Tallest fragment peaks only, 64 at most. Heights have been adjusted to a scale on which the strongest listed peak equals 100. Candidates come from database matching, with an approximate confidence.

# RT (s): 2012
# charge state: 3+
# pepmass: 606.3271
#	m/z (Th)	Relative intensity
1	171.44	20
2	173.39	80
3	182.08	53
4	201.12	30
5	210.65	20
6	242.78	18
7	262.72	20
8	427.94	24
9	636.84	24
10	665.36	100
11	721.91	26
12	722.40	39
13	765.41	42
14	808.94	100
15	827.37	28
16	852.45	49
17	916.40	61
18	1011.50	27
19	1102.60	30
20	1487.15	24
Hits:
* LSSSLGAVLSAHHAPGNAK (confidence 90%)
Modified residues: none | Formula: C78H129N25O25 | Calculated mass: 1815.9591 Da | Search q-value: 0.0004 | Cleavage: one end was not made by the enzyme | Stretches of unproven order: A7-V8, L9-K19
Peak annotations:
ion	m/z
b(2)	201.12
y(13)(2+)	636.84
y(14)(2+)	665.36
y(15)(2+)	721.91
y(16)(2+)	765.41
y(17)(2+)	808.94
y(18)(2+)	852.45
y(11)	1102.60

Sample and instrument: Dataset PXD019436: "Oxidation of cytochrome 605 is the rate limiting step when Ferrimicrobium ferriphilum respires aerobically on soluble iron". The biological source of the sample is Ferrimicrobium acidiphilum DSM 19497. Sample conditions: run type: fraction series; strain: DSM 19497; material: cells; fraction: basic reverse phase fraction 04. The protein sample was treated with trypsin for digestion. Run on Orbitrap Fusion, fragmented with HCD.